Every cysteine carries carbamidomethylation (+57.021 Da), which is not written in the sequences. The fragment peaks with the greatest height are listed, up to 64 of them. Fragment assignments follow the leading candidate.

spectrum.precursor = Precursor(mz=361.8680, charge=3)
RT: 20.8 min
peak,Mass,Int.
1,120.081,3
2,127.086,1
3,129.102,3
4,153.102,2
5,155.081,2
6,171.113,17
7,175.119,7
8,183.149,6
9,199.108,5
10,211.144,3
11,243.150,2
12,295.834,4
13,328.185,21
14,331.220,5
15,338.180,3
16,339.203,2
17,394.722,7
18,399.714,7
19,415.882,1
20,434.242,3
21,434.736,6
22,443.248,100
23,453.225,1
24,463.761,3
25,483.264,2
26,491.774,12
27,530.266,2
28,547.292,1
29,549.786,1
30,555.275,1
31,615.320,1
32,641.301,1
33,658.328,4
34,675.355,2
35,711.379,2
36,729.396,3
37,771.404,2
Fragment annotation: 175.119 (y1+), 331.220 (y2+), 547.292 (y4+), 675.355 (y5+), 338.180 (y5++), 394.722 (y6++), 443.248 (y7++), 295.834 (y7+++), 491.774 (y8++), 328.185 (y8+++), 199.108 (b2+), 530.266 (y4-NH3+), 658.328 (y5-NH3+), 771.404 (y6-NH3+), 434.242 (y7-H2O++), 434.736 (y7-NH3++), 483.264 (y8-NH3++), 171.113 (a2+), 183.149 (int PL-CO), 211.144 (int PL), 339.203 (int PLQ), 555.275 (int PLQSE), 711.379 (int PLQSER)
Peptide: TPPLQSERR
Assignment confidence: confident
Formula: C45H78N16O15
Calculated mass: 1082.5833 Da
Precursor mass error: -1.0 ppm
Explained intensity: 88%
Backbone bonds with an ion: 7 of 8
Source protein: Fizzy-related protein homolog (FZR1, Q9UM11)
Species: Homo sapiens
Precursor neutral mass: 1082.582 Da

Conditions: The sample under study is from Homo sapiens. The proteins had been digested by trypsin. Fragmentation | HCD.